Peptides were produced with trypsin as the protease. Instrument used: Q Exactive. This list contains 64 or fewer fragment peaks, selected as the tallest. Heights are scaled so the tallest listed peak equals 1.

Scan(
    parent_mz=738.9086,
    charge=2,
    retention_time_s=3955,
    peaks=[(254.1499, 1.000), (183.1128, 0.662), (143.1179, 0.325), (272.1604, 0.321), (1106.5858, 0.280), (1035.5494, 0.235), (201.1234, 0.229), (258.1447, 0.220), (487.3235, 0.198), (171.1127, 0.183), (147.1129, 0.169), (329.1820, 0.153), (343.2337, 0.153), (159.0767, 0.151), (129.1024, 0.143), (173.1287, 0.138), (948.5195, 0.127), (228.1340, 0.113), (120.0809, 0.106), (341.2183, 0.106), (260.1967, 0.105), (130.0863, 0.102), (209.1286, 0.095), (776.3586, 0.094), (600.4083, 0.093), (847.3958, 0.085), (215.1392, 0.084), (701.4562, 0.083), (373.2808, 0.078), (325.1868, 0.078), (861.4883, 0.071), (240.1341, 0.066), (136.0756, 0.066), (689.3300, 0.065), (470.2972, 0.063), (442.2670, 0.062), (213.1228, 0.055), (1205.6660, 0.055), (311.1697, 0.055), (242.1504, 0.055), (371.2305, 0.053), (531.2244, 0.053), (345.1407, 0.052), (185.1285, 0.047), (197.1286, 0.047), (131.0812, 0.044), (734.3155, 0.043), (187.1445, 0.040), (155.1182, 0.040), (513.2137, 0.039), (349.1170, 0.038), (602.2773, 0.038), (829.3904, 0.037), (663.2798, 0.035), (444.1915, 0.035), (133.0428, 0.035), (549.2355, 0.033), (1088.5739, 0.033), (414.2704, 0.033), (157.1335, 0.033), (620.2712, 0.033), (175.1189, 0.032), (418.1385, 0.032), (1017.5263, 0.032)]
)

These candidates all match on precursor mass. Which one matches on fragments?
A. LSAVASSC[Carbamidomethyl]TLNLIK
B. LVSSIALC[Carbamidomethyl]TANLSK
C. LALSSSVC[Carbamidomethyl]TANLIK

A: LSAVASSC[Carbamidomethyl]TLNLIK.

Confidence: 99%
Peaks accounted for:
254.1499 b3-H2O
183.1128 b2-H2O
143.1179 internal AV-CO
272.1604 b3
1106.5858 y10
1035.5494 y9
201.1234 b2
258.1447 internal SAV
487.3235 y4
171.1127 internal AV
147.1129 y1
329.1820 internal TLN
343.2337 a4
159.0767 internal SA
129.1024 y1-H2O
173.1287 a2
948.5195 y8
228.1340 internal LN
341.2183 internal LNL
260.1967 y2
130.0863 y1-NH3
776.3586 b8
600.4083 y5
215.1392 internal TL
701.4562 y6
373.2808 y3
861.4883 y7
240.1341 internal SAV-H2O
470.2972 y4-NH3
442.2670 b5
1205.6660 y11
311.1697 internal TLN-H2O
242.1504 internal AVA
371.2305 b4
197.1286 internal TL-H2O
131.0812 internal SA-CO
187.1445 internal TL-CO
349.1170 internal SC[Carbamidomethyl]T
133.0428 immonium C(cam)
1088.5739 y10-H2O
414.2704 a5